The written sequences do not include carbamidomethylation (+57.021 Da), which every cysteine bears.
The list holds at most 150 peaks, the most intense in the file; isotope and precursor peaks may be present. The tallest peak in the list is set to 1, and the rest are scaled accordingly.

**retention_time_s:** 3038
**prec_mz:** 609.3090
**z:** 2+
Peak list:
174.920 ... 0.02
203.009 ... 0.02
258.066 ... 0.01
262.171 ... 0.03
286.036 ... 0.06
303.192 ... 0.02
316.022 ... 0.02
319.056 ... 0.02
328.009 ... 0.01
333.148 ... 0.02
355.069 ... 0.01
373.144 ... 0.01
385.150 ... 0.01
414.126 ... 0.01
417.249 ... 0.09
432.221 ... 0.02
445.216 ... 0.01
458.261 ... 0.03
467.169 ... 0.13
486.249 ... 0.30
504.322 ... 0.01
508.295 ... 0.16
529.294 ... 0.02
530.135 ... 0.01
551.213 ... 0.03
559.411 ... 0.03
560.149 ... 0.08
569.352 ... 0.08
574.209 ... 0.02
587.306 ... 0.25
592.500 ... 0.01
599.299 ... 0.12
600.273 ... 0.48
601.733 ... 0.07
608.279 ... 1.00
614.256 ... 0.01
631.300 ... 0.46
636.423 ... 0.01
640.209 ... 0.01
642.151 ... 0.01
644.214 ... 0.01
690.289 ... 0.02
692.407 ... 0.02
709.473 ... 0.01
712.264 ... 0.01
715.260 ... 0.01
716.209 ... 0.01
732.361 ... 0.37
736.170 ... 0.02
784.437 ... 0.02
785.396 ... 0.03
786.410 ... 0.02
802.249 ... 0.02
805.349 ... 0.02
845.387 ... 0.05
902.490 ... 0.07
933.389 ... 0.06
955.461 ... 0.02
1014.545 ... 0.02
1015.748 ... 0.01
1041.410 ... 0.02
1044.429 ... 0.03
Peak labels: 631.300: y6, 732.361: y7 +T, 902.490: y9 +GL, 486.249: b5, 587.306: b6 +T, 785.396: b8 +PT, 614.256: y6-17, 458.261: a5, 786.410: b8 13C
Potential peptides:
1. SDLGLTPTNDGK: fairly high, 90%
Modifications: none | Molecular formula: C50H84N14O21 | Calculated monoisotopic mass: 1216.5935 Da | Mass error: +8.1 ppm | Share of listed intensity explained: 34%

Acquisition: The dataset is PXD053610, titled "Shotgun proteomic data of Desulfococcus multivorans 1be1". The sample analysed here came from Desulfococcus multivorans DSM 2059. Conditions of this sample: strain: 1be1 (DSM 2059); material: cells; extract: whole-cell lysate, tryptic digest (soluble proteins, shotgun). Cleavage enzyme: trypsin. Note that the instrument was Bruker Daltonics amaZon series.